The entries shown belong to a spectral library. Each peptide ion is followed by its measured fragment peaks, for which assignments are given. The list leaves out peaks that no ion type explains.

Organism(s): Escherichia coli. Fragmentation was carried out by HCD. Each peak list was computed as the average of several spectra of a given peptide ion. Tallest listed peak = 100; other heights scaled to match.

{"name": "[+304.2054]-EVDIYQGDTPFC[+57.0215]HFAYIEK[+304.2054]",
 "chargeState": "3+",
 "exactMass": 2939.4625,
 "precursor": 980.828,
 "Mz": [101.072, 110.072, 136.076, 305.210, 420.238, 434.254, 451.318, 533.324, 580.363, 648.351, 693.447, 761.435, 856.516, 924.503, 927.544, 1074.618, 1224.615, 1325.650],
 "ab": [21.8, 94.3, 55.5, 43.0, 14.5, 70.2, 100.0, 27.1, 26.0, 80.3, 21.4, 45.7, 26.8, 25.4, 34.0, 28.5, 33.7, 20.8],
 "label": ["immonium Q", "immonium H", "immonium Y", "cleaved tag", "y4-NH3 2+", "b1", "y1", "b2", "y2", "b3", "y3", "b4", "y4", "b5", "y5", "y6", "b8", "b9"]}
Match confidence: 99%